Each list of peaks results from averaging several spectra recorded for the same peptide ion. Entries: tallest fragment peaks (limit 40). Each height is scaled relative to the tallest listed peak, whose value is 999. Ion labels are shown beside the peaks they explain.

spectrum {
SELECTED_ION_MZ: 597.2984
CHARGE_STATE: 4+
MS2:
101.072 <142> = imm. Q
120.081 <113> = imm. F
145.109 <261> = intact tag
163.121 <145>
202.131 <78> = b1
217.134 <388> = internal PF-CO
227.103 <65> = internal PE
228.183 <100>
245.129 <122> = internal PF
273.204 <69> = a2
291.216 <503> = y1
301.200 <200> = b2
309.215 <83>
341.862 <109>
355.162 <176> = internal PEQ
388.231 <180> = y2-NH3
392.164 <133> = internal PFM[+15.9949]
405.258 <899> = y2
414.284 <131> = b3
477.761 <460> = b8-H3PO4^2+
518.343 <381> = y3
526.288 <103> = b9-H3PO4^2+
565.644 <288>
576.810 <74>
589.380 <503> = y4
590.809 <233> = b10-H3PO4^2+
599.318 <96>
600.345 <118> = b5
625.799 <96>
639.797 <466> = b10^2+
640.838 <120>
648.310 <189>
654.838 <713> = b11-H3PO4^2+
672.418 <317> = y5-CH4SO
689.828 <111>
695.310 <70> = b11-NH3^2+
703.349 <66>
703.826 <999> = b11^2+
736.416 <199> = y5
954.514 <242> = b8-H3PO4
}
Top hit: [+144.1021]-GVLADRES[+79.9663]PEQPFM[+15.9949]ALNK[+144.1021]
Chance of being right: 0.99
Not ruled out: none in contention
Modifications: an iTRAQ 4-plex tag on the N-terminus, phosphorylation on S8, oxidation on M14 and an iTRAQ 4-plex tag on K18
Molecular formula: C95[13C]6H165N26[15N]2O34PS
Theoretical neutral mass: 2385.1643 Da
Bond coverage: 11 of 17
Species: Mus musculus
Order not shown by the fragments: A4-D5, R6-E10, P12-F13

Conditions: The biological source of the sample is Mus musculus. The fragmentation method was HCD.